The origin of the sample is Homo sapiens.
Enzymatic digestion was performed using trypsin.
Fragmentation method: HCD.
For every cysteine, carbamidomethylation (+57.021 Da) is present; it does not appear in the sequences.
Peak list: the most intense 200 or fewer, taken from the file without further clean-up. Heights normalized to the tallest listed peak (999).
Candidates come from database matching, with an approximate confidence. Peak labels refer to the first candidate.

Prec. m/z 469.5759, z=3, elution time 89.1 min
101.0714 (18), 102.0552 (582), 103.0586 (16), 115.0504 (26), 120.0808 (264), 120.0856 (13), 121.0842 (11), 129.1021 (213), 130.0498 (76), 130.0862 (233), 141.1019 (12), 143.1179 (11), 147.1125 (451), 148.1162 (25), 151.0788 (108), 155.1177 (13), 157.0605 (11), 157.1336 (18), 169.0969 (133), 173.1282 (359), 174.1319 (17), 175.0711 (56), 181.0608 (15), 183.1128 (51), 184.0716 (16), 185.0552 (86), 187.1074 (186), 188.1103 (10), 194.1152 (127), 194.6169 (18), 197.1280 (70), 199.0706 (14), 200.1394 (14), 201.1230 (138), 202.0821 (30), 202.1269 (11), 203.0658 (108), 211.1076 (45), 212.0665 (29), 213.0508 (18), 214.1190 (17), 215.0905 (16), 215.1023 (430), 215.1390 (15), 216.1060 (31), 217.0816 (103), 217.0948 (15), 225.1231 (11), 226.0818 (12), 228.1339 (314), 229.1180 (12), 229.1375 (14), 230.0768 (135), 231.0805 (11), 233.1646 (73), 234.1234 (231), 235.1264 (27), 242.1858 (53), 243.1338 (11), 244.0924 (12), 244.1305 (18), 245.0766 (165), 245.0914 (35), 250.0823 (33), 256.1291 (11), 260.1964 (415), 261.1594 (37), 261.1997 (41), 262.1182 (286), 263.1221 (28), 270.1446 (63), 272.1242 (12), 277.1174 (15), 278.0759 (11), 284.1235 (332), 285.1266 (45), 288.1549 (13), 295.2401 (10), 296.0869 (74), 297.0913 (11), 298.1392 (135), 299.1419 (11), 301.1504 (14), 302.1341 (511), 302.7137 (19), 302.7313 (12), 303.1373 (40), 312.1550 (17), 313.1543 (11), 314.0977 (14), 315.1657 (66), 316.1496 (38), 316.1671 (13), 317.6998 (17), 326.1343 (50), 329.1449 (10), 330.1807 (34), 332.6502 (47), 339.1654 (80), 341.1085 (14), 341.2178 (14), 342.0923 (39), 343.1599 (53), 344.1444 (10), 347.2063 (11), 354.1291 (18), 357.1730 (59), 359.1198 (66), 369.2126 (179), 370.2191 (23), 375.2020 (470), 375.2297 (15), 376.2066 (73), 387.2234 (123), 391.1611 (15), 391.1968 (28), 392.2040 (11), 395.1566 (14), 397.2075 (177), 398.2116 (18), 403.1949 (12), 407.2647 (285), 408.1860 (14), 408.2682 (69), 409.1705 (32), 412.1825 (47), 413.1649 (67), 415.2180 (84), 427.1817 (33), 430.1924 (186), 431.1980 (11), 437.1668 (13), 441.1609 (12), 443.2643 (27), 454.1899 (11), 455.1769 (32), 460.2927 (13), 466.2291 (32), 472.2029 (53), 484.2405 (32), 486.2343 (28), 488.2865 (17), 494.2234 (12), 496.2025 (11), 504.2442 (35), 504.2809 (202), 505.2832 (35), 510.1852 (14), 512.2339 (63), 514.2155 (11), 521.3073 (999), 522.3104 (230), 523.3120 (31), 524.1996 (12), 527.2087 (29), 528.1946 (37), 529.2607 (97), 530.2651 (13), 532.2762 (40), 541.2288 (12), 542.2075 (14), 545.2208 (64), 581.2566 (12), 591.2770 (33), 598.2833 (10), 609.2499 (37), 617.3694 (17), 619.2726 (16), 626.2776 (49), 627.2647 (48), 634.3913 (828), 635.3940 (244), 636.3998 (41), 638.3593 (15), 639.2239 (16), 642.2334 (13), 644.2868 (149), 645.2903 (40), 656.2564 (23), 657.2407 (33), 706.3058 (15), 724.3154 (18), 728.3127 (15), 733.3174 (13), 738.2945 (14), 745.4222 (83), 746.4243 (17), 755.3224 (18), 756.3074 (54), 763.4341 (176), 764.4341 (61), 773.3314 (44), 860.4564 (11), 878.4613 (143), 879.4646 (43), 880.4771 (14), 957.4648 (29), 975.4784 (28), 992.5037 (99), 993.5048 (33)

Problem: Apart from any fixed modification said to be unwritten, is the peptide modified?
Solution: No, there is none to report.

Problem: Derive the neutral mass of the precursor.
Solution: Result 1405.706 Da; calc: (m/z − 1.00728) × 3.

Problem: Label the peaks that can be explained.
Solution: 521.3073 [y4]; 634.3913 [y5]; 102.0552 [E immonium]; 302.1341 [b3]; 375.2020 [int(INF)]; 147.1125 [y1]; 215.1023 [b2]; 260.1964 [y2]; 173.1282 [int(SL-28)]; 284.1235 [b3-18]; 228.1339 [int(LN)]; 262.1182 [int(NF)]; 407.2647 [y3]; 120.0808 [F immonium]; 635.3940 [y5 iso1]; 130.0862 [y1-17]; 234.1234 [int(NF-28)]; 522.3104 [y4 iso1]; 129.1021 [y1-18]; 504.2809 [y4-17]; 187.1074 [a2]; 430.1924 [int(DSLN)]; 397.2075 [b4-18]; 763.4341 [y6]; 245.0766 [int(DE)]; 644.2868 [b6]; 878.4613 [y7]; 201.1230 [int(SL)]; 298.1392 [int(DSL-18)]; 230.0768 [int(ND)]; 387.2234 [a4]; 203.0658 [int(DS)]; 217.0816 [int(DE-28)]; 992.5037 [y8]; 529.2607 [b5]; 185.0552 [int(DS-18)]; 415.2180 [b4]; 745.4222 [y6-18]; 376.2066 [int(INF) iso1]; 408.2682 [y3 iso1]; 315.1657 [int(SLN)]; 359.1198 [int(NDE)]; 512.2339 [b5-17]; 764.4341 [y6 iso1]; 175.0711 [int(DS-28)]; 756.3074 [b7-17]; 472.2029 [int(LNDE)]; 343.1599 [int(LND)]; 242.1858 [y2-18]; 183.1128 [int(SL-18)]; 626.2776 [b6-18]; 627.2647 [b6-17]; 285.1266 [b3-18 iso1]; 773.3314 [b7]; 879.4646 [y7 iso1]; 636.3998 [y5 iso2]; 261.1997 [y2 iso1]; 303.1373 [b3 iso1]; 645.2903 [b6 iso1]; 316.1496 [int(DSL)]; 261.1594 [y4^2]; 505.2832 [y4-17 iso1]; 504.2442 [int(EINF)]; 993.5048 [y8 iso1]; 523.3120 [y4 iso2]; 216.1060 [b2 iso1]; 202.0821 [int(ND-28)]; 975.4784 [y8-17]; 263.1221 [int(NF) iso1]; 235.1264 [int(NF-28) iso1]; 148.1162 [y1 iso1]; 398.2116 [y10^3]; 755.3224 [b7-18]; 174.1319 [int(SL-28) iso1]; 746.4243 [y6-18 iso1]; 488.2865 [int(INFL)]; 617.3694 [y5-17]; 317.6998 [y5^2]; 103.0586 [E immonium iso1]; 215.1390 [int(EI-28)]; 341.1085 [int(NDE-18)]; 229.1375 [int(LN) iso1]; 200.1394 [int(LN-28)]; 316.1671 [int(SLN) iso1]; 530.2651 [b5 iso1]; 431.1980 [int(DSLN) iso1]; 225.1231 [int(EI-18)]; 860.4564 [y7-18]; 231.0805 [int(ND) iso1]; 243.1338 [int(EI)]; 299.1419 [int(DSL-18) iso1]; 202.1269 [int(SL) iso1]; 121.0842 [F immonium iso1]; 188.1103 [a2 iso1]

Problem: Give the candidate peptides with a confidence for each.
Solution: VDSLNDEINFLK, almost certain